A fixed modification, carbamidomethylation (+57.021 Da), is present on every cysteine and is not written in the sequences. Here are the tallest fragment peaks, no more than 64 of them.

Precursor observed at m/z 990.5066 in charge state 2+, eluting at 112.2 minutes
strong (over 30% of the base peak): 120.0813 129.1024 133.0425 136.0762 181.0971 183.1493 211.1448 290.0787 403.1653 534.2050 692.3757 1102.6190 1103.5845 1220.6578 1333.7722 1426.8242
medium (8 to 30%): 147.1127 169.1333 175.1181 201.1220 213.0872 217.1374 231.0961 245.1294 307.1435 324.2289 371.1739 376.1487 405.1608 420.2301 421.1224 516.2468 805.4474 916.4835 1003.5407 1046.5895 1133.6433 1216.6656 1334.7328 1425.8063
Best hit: IMCEILSSLQIGNFQVK
Estimated confidence: 99%
Modified residues: only the fixed ones
Monoisotopic mass: 1979.0220 Da
Precursor error: -11.8 ppm
Matched intensity: 48%
Bond coverage: 10 of 16
Order taken from the database: I1-M2, L9-Q10, G12-V16
Annotated peaks: y1 +K 147.1127, y6 692.3757, y7 +I 805.4474, y9 +LQ 1046.5895, y10 +S 1133.6433, y11 +S 1220.6578, y12 +L 1333.7722, b2 +IM 245.1294, b3 +C 405.1608, b4 +E 534.2050, y1-H2O 129.1024, y8-NH3 916.4835, a2 217.1374, internal CEI 403.1653, internal MCE 421.1224, internal CEIL 516.2468, imm F 120.0813, imm C(cam) 133.0425

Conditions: Taxonomy: Rattus norvegicus. Digestion was done with trypsin. These spectra were measured on Q Exactive.